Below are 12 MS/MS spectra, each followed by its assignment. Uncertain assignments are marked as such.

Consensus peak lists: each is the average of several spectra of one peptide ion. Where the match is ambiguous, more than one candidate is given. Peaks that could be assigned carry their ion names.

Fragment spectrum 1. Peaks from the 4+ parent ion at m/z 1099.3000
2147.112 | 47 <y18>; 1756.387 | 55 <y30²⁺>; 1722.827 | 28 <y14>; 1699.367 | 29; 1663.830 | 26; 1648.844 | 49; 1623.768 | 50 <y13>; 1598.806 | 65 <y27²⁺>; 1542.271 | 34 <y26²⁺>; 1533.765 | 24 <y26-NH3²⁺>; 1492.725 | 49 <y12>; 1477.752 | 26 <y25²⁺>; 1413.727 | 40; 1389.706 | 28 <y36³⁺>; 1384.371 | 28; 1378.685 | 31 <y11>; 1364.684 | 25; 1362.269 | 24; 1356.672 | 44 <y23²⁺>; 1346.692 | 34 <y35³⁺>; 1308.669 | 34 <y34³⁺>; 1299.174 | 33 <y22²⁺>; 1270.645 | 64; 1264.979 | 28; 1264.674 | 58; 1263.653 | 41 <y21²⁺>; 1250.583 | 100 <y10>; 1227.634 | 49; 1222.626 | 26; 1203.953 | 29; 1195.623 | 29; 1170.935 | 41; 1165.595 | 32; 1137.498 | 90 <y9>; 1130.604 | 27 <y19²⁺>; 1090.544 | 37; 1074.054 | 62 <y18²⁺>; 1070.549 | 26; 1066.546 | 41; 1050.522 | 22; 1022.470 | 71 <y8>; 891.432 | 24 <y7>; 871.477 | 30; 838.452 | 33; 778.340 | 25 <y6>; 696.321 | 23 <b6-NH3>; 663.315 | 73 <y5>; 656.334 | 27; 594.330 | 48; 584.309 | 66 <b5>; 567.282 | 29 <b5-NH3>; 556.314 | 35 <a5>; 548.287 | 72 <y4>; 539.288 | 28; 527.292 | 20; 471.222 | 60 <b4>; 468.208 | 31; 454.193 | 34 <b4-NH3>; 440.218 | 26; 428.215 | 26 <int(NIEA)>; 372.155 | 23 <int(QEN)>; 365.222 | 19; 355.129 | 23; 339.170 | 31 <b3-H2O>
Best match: VQENIEAVN[+0.9840]TVLEEIDAHEIPTLLVMNKIDMLDDFEPR [0.99]

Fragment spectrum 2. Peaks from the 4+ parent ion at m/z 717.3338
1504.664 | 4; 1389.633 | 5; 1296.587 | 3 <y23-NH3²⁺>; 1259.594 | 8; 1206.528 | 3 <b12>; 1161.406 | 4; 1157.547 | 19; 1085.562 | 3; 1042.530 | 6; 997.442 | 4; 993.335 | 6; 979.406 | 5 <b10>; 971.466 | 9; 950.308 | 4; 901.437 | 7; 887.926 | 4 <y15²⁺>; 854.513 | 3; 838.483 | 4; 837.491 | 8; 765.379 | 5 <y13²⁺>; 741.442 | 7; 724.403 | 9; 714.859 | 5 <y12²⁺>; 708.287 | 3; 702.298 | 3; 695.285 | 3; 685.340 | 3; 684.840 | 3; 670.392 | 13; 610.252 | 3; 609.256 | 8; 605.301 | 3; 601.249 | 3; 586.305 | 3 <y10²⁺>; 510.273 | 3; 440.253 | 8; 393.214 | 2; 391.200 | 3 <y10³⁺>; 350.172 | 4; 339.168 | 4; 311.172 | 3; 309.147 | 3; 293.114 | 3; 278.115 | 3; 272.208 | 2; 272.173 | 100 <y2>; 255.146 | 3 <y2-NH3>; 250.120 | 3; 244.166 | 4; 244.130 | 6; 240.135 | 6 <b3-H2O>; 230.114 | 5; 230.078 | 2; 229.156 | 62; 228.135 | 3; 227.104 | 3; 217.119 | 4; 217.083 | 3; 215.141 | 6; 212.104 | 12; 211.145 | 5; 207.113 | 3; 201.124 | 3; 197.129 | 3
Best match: VSAYEAADDGLNMTWAPMVDVSRDPR [0.90]
Protein match: Periplasmic beta-glucosidase (bglX, P33363)

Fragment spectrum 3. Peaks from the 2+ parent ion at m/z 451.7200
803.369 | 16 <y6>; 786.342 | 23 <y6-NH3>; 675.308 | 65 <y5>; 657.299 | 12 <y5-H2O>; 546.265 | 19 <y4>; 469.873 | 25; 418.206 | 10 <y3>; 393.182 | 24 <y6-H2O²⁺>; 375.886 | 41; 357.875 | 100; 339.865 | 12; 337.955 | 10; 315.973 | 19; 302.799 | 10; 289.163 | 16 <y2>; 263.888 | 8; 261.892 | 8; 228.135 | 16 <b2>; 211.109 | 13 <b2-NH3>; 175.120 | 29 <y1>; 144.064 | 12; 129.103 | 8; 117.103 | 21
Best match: VQEQENR [0.99]
Protein match: GMP reductase (guaC, P60560)

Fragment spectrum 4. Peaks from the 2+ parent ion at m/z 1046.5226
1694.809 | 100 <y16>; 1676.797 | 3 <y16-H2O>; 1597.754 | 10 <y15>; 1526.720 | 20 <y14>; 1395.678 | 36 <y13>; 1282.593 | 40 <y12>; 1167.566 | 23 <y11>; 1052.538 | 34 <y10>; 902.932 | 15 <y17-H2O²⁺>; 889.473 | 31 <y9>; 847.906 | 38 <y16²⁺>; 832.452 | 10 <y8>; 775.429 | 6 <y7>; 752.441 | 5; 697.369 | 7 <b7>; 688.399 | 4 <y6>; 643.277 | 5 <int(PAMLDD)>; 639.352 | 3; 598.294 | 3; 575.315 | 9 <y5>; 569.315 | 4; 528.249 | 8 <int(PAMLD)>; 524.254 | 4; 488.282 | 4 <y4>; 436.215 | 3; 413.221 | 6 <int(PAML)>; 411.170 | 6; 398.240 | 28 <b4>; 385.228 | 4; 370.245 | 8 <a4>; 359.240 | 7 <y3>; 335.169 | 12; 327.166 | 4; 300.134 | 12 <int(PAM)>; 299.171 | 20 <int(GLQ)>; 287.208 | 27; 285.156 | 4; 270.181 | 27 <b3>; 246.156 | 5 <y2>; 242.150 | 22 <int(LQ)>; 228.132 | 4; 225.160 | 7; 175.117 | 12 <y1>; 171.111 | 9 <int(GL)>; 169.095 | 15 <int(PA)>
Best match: VGLQPAMLDDYGGSLSELAR [0.99]
Protein match: Hydrogenase 1 maturation protease (hyaD, P19930)

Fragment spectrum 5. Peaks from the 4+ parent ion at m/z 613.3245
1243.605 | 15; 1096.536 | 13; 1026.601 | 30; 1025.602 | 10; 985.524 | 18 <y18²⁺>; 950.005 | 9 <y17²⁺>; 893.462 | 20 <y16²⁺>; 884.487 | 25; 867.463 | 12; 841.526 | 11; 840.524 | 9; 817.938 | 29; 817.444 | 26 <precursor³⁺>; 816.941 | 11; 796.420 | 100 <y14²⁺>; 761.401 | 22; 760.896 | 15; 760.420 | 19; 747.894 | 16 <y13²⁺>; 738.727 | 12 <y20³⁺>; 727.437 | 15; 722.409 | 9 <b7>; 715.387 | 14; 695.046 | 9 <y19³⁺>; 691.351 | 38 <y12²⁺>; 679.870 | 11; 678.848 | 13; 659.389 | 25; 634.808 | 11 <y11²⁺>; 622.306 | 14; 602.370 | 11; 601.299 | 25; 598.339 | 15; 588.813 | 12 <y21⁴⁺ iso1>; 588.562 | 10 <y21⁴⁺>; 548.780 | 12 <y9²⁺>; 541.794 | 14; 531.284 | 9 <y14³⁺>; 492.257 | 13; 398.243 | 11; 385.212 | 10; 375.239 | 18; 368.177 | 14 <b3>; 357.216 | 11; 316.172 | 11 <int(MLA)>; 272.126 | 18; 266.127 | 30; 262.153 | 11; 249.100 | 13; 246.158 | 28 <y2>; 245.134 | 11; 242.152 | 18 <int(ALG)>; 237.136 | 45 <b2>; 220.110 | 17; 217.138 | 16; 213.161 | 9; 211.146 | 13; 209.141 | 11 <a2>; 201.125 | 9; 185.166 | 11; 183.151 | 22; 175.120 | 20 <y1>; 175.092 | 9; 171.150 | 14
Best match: VHMLALGHPILGDRFYASPEAR [0.99]
Protein match: Dual-specificity RNA pseudouridine synthase RluA (rluA, P0AA37)

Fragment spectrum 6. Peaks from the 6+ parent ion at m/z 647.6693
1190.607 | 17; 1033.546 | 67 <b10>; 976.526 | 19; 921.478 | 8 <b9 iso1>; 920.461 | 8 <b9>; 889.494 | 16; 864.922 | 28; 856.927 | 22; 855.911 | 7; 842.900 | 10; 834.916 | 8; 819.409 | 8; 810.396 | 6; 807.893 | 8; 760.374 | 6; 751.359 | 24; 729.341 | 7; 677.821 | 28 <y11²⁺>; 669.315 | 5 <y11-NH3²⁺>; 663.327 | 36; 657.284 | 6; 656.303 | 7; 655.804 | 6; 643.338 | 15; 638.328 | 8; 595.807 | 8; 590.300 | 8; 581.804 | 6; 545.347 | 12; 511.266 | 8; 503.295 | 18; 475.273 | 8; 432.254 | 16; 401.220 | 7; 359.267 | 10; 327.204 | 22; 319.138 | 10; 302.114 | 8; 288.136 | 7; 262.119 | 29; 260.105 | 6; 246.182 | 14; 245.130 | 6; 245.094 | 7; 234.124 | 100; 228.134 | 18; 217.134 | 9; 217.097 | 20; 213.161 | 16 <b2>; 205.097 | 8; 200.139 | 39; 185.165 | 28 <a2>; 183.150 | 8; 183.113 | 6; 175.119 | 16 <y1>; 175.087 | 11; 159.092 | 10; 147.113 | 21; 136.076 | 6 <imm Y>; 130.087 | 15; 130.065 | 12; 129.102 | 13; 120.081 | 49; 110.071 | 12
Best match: VLAAM[+15.9949]IM[+15.9949]ASLSGSAVADTAAVAALLVPM[+15.9949]MRSANYPVNR [0.25]; or VLAAM[+15.9949]IM[+15.9949]ASLSGSAVADTAAVAALLVPMM[+15.9949]RSANYPVNR [0.20]; or VLAAMIM[+15.9949]ASLSGSAVADTAAVAALLVPM[+15.9949]M[+15.9949]RSANYPVNR [0.10]; or VLAAM[+15.9949]IMASLSGSAVADTAAVAALLVPM[+15.9949]M[+15.9949]RSANYPVNR [0.05]; or something unlisted [0.40]
The peaks do not settle the modification site.

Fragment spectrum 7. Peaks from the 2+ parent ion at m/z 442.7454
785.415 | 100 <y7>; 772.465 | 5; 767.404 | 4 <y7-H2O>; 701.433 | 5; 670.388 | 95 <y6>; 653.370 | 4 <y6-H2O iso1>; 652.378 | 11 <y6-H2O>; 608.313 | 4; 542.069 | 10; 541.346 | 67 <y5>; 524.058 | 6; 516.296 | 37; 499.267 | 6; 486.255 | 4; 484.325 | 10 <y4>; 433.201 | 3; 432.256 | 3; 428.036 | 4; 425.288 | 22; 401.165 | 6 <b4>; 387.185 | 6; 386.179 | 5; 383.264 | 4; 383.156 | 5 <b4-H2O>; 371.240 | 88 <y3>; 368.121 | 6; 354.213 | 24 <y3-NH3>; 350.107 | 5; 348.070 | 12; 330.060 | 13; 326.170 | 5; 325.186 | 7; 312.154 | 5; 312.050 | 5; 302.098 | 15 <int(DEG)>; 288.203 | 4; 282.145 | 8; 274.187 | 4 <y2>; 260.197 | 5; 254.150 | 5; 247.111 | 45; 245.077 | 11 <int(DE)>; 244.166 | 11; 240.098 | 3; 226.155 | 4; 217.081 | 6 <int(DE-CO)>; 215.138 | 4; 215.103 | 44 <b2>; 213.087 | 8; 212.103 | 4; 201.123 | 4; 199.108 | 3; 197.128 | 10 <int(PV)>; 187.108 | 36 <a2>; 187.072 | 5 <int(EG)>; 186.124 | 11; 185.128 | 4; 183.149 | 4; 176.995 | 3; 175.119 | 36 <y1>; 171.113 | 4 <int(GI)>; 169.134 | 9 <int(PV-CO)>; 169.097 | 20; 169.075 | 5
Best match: VDEGIPVR [0.99]
Protein match: 2-oxoglutarate dehydrogenase E1 component (sucA, P0AFG3)

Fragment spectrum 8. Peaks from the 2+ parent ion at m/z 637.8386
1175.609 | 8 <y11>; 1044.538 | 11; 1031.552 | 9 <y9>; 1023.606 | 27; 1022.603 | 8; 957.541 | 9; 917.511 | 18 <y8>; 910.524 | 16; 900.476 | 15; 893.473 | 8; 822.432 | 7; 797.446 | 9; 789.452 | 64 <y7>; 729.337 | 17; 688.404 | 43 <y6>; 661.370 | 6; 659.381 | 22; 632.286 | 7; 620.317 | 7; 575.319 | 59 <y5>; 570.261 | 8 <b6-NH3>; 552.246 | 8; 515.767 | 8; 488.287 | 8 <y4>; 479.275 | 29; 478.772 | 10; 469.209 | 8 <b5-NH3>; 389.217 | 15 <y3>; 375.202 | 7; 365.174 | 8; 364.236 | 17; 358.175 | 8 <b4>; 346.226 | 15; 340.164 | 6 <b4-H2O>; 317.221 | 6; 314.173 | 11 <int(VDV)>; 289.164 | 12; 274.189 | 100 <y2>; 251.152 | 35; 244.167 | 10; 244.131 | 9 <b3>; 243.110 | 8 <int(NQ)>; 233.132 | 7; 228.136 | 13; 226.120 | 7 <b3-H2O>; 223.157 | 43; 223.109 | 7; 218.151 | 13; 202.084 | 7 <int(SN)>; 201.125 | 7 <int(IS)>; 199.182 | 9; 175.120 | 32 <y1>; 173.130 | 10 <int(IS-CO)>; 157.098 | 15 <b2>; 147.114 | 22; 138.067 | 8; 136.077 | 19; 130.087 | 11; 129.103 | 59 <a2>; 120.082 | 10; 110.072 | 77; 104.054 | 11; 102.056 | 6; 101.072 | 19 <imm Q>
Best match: VGSNQTISVDVR [0.99]

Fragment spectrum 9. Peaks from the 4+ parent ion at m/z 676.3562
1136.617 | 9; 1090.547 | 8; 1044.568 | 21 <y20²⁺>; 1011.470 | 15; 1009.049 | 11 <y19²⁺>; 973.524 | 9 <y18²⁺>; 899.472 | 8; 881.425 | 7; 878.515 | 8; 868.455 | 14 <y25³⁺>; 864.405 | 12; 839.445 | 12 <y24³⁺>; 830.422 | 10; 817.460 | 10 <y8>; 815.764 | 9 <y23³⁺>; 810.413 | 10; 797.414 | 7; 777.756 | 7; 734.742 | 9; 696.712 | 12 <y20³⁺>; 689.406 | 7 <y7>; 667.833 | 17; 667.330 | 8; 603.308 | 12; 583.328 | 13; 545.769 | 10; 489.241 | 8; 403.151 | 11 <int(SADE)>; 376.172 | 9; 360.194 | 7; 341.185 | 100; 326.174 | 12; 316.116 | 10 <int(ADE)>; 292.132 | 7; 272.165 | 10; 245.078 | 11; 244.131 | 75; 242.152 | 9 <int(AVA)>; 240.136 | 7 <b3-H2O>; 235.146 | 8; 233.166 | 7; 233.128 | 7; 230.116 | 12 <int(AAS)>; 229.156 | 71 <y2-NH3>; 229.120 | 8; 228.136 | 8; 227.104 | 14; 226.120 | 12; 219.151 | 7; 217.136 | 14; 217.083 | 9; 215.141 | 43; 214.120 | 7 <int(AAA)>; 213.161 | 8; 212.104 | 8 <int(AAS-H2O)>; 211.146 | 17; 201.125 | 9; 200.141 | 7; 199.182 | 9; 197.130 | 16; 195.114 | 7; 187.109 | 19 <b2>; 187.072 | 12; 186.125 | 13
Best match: VSADEIAAASERLSDELKQAMAVAVK [0.90]

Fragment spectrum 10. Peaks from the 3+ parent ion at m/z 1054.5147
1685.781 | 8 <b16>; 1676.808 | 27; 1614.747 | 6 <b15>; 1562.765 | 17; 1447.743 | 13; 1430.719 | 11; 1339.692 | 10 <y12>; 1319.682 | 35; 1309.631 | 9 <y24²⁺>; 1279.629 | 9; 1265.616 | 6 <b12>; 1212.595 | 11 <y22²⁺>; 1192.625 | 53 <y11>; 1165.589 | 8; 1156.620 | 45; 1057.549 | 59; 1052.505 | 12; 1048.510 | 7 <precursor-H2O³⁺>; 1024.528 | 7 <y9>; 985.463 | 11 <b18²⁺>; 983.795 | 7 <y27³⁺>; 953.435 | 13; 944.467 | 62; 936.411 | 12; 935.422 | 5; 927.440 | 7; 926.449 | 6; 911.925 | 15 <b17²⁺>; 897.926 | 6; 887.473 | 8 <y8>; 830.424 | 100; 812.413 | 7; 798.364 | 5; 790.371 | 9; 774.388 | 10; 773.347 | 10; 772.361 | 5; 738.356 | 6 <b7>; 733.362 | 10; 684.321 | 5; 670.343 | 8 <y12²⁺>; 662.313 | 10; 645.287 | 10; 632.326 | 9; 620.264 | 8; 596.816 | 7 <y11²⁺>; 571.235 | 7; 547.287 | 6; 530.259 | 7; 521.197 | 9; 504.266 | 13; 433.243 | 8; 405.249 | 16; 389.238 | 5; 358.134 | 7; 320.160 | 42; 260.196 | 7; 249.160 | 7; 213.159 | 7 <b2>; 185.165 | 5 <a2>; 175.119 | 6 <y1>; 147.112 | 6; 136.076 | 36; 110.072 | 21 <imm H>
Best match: VLAEMGHGDEIIFSDAHFPAHSMGPQVIR [0.90]
Protein match: L-fucose mutarotase (fucU, P0AEN8)

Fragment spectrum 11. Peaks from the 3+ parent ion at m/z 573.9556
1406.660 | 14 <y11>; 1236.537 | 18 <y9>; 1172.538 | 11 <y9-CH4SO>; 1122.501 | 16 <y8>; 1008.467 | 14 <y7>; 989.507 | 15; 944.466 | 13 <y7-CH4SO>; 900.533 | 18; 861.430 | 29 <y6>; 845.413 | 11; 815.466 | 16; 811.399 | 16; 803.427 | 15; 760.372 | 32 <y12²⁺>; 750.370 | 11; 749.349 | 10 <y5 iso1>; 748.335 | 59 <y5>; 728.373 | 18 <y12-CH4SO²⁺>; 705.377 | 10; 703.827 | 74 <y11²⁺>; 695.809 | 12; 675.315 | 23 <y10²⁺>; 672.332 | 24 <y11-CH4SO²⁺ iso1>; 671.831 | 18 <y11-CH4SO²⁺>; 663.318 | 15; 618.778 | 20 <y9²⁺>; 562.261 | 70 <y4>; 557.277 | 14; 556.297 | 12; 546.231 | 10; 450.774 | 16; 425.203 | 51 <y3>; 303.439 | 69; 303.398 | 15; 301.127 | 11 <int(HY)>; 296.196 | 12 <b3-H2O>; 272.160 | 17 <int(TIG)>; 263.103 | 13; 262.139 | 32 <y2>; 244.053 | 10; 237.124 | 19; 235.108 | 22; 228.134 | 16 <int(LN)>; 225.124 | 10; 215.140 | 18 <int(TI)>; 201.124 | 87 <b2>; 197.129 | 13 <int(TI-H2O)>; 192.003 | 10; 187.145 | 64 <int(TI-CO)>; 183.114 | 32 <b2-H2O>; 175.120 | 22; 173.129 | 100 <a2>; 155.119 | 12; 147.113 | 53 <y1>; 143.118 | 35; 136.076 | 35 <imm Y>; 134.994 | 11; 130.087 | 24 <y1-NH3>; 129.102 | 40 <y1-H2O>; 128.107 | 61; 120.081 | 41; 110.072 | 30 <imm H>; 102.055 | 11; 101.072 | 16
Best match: VTIGLNNM[+15.9949]IWHYDK [0.99]
Protein match: Cellulose synthase operon protein C (bcsC, P37650)

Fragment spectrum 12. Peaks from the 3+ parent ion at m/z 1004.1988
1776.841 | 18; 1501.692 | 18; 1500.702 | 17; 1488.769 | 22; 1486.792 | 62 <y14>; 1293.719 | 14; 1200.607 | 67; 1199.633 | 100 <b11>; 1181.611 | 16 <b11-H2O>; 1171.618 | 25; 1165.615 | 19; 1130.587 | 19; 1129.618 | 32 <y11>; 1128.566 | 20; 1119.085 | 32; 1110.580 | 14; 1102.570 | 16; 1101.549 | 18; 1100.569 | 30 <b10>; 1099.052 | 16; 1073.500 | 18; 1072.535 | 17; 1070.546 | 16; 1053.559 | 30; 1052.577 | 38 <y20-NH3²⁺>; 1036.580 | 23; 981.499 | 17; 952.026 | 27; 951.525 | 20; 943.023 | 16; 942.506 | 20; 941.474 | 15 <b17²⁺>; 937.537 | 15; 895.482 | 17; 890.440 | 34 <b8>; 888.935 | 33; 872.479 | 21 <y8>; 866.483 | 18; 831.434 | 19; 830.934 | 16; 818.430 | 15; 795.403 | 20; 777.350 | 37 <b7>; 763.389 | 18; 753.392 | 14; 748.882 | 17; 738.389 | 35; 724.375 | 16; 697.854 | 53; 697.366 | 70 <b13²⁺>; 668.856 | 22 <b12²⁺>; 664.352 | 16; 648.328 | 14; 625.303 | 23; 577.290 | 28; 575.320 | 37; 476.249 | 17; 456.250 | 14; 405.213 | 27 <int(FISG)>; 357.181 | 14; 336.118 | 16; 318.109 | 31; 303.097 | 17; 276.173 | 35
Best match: VDRSFGDIPLVHGMPFISGIGIEALQNK [0.90]
Protein match: PTS system galactitol-specific EIIB component (gatB, P37188)

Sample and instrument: The origin of the sample is Escherichia coli. Ion dissociation was performed by HCD.